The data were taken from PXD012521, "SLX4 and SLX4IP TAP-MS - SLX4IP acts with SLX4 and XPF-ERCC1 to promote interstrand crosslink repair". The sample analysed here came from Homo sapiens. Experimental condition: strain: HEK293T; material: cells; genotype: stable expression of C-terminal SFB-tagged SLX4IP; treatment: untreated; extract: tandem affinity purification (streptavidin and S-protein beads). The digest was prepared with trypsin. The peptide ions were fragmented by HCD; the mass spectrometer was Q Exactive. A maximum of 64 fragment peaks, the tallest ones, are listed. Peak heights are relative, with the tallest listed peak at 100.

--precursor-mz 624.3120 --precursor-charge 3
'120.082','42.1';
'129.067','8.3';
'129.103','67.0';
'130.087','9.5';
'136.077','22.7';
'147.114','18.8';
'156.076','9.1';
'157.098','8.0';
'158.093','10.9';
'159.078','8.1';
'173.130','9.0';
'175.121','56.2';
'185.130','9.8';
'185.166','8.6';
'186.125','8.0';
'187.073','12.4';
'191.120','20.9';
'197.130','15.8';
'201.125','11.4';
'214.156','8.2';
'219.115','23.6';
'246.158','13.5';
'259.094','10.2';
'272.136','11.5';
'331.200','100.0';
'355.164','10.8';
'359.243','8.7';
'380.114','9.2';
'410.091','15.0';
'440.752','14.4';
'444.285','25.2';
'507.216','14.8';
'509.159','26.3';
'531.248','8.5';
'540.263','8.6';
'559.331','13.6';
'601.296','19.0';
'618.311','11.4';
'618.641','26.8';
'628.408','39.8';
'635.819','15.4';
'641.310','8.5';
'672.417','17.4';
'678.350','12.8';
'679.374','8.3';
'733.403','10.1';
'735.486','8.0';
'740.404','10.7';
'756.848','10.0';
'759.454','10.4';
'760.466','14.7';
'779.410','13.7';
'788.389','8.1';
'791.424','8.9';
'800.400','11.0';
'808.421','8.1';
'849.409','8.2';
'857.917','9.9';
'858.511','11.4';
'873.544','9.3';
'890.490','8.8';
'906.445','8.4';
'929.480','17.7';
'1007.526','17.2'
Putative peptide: RDTVETSSDSVIAEIAR and a sodium ion in place of a proton (+21.982 Da), position not fixed by the fragments
Confidence: highly likely, 90%
From protein: Protein SLX4IP (SLX4IP, Q5VYV7)
Location: 187-203
Taxon: Homo sapiens
Precursor neutral mass: 1869.914 Da
Peak labels:
'120.082','42.1' "?";
'129.067','8.3' "?";
'129.103','67.0' "?";
'130.087','9.5' "?";
'136.077','22.7' "?";
'147.114','18.8' "?";
'156.076','9.1' "?";
'157.098','8.0' "?";
'158.093','10.9' "y1-NH3+";
'159.078','8.1' "?";
'173.130','9.0' "?";
'175.121','56.2' "y1+";
'185.130','9.8' "?";
'185.166','8.6' "?";
'186.125','8.0' "?";
'187.073','12.4' "?";
'191.120','20.9' "?";
'197.130','15.8' "?";
'201.125','11.4' "?";
'214.156','8.2' "?";
'219.115','23.6' "?";
'246.158','13.5' "y2+";
'259.094','10.2' "?";
'272.136','11.5' "b2+";
'331.200','100.0' "?";
'355.164','10.8' "?";
'359.243','8.7' "y3+";
'380.114','9.2' "?";
'410.091','15.0' "?";
'440.752','14.4' "?";
'444.285','25.2' "?";
'507.216','14.8' "b9++";
'509.159','26.3' "?";
'531.248','8.5' "?";
'540.263','8.6' "?";
'559.331','13.6' "y5+";
'601.296','19.0' "b5+";
'618.311','11.4' "precursor-H2O+++";
'618.641','26.8' "precursor-NH3+++";
'628.408','39.8' "?";
'635.819','15.4' "y12++";
'641.310','8.5' "?";
'672.417','17.4' "y6+";
'678.350','12.8' "?";
'679.374','8.3' "?";
'733.403','10.1' "?";
'735.486','8.0' "?";
'740.404','10.7' "?";
'756.848','10.0' "b14++";
'759.454','10.4' "?";
'760.466','14.7' "?";
'779.410','13.7' "?";
'788.389','8.1' "?";
'791.424','8.9' "?";
'800.400','11.0' "y15++";
'808.421','8.1' "?";
'849.409','8.2' "y16-NH3++";
'857.917','9.9' "y16++";
'858.511','11.4' "y8+";
'873.544','9.3' "?";
'890.490','8.8' "?";
'906.445','8.4' "?";
'929.480','17.7' "?";
'1007.526','17.2' "?"